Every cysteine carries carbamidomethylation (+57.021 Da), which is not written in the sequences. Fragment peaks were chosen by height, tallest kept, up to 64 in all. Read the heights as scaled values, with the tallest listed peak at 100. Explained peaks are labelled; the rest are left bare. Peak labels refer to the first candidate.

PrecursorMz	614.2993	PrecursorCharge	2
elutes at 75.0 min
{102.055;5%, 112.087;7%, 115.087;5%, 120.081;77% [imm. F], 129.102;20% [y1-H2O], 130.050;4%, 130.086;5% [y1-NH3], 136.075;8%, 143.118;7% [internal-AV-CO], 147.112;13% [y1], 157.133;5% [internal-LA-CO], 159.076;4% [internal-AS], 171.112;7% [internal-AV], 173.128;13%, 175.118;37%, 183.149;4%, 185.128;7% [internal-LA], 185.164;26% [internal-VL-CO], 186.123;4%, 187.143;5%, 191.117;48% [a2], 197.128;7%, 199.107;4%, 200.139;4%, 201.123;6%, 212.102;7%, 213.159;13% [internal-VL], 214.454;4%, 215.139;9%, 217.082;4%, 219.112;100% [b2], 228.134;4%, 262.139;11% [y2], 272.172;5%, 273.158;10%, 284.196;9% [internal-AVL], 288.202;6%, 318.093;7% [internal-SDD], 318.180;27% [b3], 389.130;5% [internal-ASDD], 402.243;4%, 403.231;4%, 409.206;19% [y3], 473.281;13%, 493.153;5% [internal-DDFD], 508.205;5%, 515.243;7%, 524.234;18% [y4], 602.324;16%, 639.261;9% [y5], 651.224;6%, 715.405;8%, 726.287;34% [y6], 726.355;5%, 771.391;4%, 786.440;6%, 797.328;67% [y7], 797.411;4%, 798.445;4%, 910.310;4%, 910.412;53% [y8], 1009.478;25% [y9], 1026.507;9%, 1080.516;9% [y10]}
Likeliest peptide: FAVLASDDFDK (very high)
Chemical formula: C56H82N12O19; Calculated monoisotopic mass: 1226.5819 Da; Mass error: +1.7 ppm; Matched intensity: 71%; Bond coverage: 10 of 10; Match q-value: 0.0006; Protein: Glypican-1 (GPC1, A0A2B4SDA6); Protein positions: 75-85; Neutral mass: 1226.584 Da; Order not fixed by the main ion series: none

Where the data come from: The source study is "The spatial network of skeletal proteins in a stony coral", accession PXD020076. Species of origin: Stylophora pistillata. Proteins were subjected to digestion with trypsin. The instrument was Q Exactive HF.